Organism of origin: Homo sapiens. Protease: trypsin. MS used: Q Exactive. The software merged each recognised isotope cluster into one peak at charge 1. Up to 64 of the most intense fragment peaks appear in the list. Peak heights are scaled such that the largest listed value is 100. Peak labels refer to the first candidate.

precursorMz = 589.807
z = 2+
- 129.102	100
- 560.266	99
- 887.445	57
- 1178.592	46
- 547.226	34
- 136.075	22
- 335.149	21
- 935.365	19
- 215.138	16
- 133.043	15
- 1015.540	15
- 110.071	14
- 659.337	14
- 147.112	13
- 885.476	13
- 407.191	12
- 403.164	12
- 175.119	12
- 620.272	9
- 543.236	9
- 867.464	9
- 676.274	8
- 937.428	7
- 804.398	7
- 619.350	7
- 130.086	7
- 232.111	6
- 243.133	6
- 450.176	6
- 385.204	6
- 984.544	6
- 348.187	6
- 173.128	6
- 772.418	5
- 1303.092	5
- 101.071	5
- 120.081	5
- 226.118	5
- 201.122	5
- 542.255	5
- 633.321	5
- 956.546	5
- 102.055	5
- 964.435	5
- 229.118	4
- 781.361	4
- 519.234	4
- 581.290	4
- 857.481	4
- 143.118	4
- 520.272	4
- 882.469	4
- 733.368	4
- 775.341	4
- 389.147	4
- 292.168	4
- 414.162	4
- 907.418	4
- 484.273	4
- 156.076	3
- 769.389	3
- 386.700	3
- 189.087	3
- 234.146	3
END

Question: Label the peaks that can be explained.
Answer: y1-H2O (129.102), y1-NH3 (130.086), imm Y (136.075), y1 (147.112), y2 (234.146), b2 (292.168), y3 (348.187), b3 (407.191), internal-PDNS (414.162), b4 (520.272), y5-H2O (542.255), y5-NH3 (543.236), y5 (560.266), parent-NH3++ (581.290), b5 (619.350), y6 (659.337), y7 (772.418), y8 (887.445), y9 (1015.540)

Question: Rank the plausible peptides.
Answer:
- YKDLVPDNSK (firm, 99%)

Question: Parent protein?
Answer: RNA transcription, translation and transport factor protein (RTRAF, Q9Y224), residues 99 to 108.

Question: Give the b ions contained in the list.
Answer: b2, b3, b4 and b5.

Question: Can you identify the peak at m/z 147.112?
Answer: Assignment for m/z 147.112: y1, i.e. the last residue (K), charge 1+.